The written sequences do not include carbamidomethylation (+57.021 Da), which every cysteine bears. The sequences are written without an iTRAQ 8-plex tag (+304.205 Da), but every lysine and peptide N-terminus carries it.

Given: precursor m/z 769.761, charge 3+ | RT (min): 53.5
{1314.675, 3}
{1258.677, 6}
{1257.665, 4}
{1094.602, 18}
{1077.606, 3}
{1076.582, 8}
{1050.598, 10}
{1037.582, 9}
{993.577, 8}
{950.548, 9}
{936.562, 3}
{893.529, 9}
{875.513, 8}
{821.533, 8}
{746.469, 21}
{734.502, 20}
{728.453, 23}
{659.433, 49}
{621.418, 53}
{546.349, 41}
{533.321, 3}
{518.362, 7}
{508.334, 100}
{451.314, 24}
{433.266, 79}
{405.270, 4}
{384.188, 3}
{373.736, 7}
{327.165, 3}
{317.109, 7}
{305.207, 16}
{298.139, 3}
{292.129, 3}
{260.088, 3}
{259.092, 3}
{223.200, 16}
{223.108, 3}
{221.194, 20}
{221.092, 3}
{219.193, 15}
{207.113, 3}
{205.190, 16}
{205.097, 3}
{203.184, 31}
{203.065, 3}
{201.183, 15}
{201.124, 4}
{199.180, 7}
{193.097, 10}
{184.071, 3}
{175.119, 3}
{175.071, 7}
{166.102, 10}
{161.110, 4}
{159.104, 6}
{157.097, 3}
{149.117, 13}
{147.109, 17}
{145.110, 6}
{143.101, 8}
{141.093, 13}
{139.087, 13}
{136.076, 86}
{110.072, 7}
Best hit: QILSFGSGYGGN[Deamidated]SLLGK [confident]
Formula: C90[13C]14H167N25[15N]2O31
Bonds covered: 16 of 16
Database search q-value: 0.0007
Residues the ladder does not order: none
Peak assignments:
y1 451.314
y2 508.334
y3 621.418
y4 734.502
y5 821.533
y6 936.562
y7 993.577
y8 1050.598
b1 433.266
b2 546.349
b3 659.433
b4 746.469
b5 893.529
b6 950.548
b7 1037.582
b8 1094.602
b9 1257.665
b10 1314.675
b4-H2O 728.453
b5-H2O 875.513
b8-H2O 1076.582
a1 405.270
int N[Deamidated]S-CO 175.071
int GY-CO 193.097
int N[Deamidated]S 203.065
int FG 205.097
int GY 221.092
Imm-Y 136.076
cleaved tag 305.207
b9 iso1 1258.677

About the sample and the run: Sample organism: Ctenopharyngodon idella. Enzymatic digestion was performed using trypsin. Data were collected on Q Exactive.